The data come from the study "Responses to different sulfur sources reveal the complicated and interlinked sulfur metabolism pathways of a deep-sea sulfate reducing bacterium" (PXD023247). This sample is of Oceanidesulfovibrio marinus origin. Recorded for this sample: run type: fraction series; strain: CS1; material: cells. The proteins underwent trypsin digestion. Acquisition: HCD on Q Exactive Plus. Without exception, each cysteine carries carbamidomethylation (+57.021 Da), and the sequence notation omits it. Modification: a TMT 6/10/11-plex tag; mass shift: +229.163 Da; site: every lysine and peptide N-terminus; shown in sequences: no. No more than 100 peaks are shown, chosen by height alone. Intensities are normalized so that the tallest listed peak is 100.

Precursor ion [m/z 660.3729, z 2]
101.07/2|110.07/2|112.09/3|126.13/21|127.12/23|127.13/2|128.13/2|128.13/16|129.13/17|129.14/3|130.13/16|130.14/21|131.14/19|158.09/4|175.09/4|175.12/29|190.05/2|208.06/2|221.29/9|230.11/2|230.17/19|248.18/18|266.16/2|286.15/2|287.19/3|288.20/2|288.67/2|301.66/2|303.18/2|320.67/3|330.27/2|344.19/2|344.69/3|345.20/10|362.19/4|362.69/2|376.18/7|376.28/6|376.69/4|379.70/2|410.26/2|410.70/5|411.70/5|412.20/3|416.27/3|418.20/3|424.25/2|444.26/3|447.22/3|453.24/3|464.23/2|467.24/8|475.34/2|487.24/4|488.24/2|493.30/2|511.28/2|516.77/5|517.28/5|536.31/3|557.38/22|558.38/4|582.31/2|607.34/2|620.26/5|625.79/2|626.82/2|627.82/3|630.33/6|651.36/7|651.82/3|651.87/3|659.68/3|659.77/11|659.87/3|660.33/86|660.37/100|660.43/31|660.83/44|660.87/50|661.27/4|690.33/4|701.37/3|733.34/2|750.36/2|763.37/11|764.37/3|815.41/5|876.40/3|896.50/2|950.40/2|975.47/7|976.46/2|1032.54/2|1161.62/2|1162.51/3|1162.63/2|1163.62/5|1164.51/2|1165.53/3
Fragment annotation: 175.12 (y1 +R) | 288.20 (y2 +L) | 557.38 (y5 +GLV) | 896.50 (y8 +SHD) | 287.19 (b1 +G) | 424.25 (b2 +H) | 511.28 (b3 +S) | 763.37 (b5 +HD) | 410.70 (b6^2 +G) | 467.24 (b7^2 +L) | 1032.54 (b8 +V) | 516.77 (b8^2) | 158.09 (y1-17) | 630.33 (b4-18) | 651.36 (precursor-18^2) | 660.37 (precursor^2) | 110.07 (H immonium) | 112.09 (R-17 immonium) | 230.17 (intact tag) | 126.13 (reporter ion) | 127.12 (reporter ion) | 127.13 (reporter ion) | 128.13 (reporter ion) | 128.13 (reporter ion) | 129.13 (reporter ion) | 129.14 (reporter ion) | 130.13 (reporter ion) | 130.14 (reporter ion) | 131.14 (reporter ion) | 517.28 (b8^2 M+1) | 558.38 (y5 M+1) | 651.87 (precursor-18^2 M+1) | 660.87 (precursor^2 M+1) | 764.37 (b5 M+1)
Rank 1: GHSHDGLVLR (99%)
Modifications: only the fixed ones
Elemental formula: C54[13C]4H95N18[15N]O16
Calculated mass: 1318.7309 Da
Mass error: +0.3 ppm
Share of listed intensity explained: 54%
Bonds covered: 8 of 9
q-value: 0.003
Protein: XdhC family protein (DQK91_11385, A0A6P1ZHF5)
Organism: Oceanidesulfovibrio marinus
Observed mass: 1318.731 Da